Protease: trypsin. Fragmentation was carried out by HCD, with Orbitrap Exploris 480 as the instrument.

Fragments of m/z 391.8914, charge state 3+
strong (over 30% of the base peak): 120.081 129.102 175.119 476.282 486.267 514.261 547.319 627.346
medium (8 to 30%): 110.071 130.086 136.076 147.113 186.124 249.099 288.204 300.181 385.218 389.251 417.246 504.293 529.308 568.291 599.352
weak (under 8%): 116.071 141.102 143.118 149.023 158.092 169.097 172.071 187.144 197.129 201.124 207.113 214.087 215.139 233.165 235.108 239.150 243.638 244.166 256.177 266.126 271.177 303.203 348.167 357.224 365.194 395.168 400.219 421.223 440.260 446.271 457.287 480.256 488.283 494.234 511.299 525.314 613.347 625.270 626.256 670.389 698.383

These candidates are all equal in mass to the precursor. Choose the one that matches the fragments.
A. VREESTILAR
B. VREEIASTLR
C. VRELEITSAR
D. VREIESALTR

B

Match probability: 0.99
Marked peaks:
m/z 175.119: y1
m/z 288.204: y2
m/z 389.251: y3
m/z 476.282: y4
m/z 547.319: y5
m/z 256.177: b2
m/z 385.218: b3
m/z 514.261: b4
m/z 627.346: b5
m/z 698.383: b6
m/z 158.092: y1-NH3
m/z 271.177: y2-NH3
m/z 186.124: y3-H2O²⁺
m/z 529.308: y5-H2O
m/z 239.150: b2-NH3
m/z 120.081: b2-NH3²⁺
m/z 357.224: a3
m/z 486.267: a4
m/z 599.352: a5
m/z 670.389: a6
m/z 187.144: internal TL-CO
m/z 197.129: internal TL-H2O
m/z 215.139: internal TL